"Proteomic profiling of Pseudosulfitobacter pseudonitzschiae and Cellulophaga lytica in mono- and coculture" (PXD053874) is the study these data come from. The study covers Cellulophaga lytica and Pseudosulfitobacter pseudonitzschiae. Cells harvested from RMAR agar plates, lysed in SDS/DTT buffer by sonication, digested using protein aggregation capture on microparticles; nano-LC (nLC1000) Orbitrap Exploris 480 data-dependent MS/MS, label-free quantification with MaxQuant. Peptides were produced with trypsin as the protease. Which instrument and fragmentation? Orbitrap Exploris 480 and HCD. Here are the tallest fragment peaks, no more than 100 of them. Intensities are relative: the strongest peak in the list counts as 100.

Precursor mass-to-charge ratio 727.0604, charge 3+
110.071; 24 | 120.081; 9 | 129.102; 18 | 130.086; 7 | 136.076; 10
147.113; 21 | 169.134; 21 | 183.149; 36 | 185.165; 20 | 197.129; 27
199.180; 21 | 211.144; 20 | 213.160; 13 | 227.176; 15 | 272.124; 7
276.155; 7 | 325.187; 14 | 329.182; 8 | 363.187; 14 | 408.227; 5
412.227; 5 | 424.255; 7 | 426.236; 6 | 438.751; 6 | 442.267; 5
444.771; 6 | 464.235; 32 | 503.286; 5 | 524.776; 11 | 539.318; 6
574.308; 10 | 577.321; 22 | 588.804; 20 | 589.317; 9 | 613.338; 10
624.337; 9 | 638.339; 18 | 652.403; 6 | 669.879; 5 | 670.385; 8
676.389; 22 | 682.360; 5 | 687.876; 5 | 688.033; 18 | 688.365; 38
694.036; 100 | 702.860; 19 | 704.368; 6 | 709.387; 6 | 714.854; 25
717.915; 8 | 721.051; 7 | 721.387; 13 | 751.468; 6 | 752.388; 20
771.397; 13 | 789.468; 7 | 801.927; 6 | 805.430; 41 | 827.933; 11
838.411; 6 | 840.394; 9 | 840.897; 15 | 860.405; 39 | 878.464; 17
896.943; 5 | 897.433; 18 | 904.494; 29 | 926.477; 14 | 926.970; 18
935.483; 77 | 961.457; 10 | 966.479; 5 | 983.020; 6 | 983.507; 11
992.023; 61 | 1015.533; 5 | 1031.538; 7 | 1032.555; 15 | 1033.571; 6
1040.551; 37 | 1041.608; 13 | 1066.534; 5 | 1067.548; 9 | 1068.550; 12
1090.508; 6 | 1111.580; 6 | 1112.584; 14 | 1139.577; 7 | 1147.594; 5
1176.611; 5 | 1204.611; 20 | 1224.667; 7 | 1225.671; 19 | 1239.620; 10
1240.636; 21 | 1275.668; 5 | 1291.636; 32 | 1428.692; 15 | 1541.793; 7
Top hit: VPLNTILHSGDQVEVITSEK
How sure: 0.99
Modifications: none
Formula: C95H159N25O33
Theoretical neutral mass: 2178.1532 Da
Bonds covered: 18 of 19
Source protein: (P)ppGpp synthetase I, SpoT/RelA (Celly_0277, F0RH74)
Location: 447-466
Species: Cellulophaga lytica
Order not fixed by the main ion series: G10-D11
Peak assignments: Imm-H (110.071) | y1-H2O (129.102) | y1-NH3 (130.086) | y1 (147.113) | a2 (169.134) | PL-CO internal (183.149) | VI-CO internal (185.165) | b2 (197.129) | IL-CO internal (199.180) | PL internal (211.144) | VI internal (213.160) | IL internal (227.176) | y2 (276.155) | PLN internal (325.187) | LNT internal (329.182) | y3 (363.187) | b4 (424.255) | PLNT internal (426.236) | LNTI internal (442.267) | b8²⁺ (444.771) | y4 (464.235) | PLNTI internal (539.318) | b11²⁺ (574.308) | y5 (577.321) | b12²⁺ (638.339) | PLNTIL internal (652.403) | y6 (676.389) | b13²⁺ (687.876) | y19³⁺ (694.036) | y13²⁺ (714.854) | prec-H2O³⁺ (721.051) | prec-NH3³⁺ (721.387) | b7 (751.468) | b14²⁺ (752.388) | y14²⁺ (771.397) | b15²⁺ (801.927) | y7 (805.430) | y15²⁺ (827.933) | y16²⁺ (878.464) | y8 (904.494) | y17-H2O²⁺ (926.477) | y17-NH3²⁺ (926.970) | y17²⁺ (935.483) | y18-H2O²⁺ (983.020) | y18-NH3²⁺ (983.507) | y18²⁺ (992.023) | y9-NH3 (1015.533) | y19-H2O²⁺ (1031.538) | y9 (1032.555) | y19²⁺ (1040.551) | b11 (1147.594) | y11 (1204.611) | b12 (1275.668) | y12 (1291.636) | y13 (1428.692) | y14 (1541.793)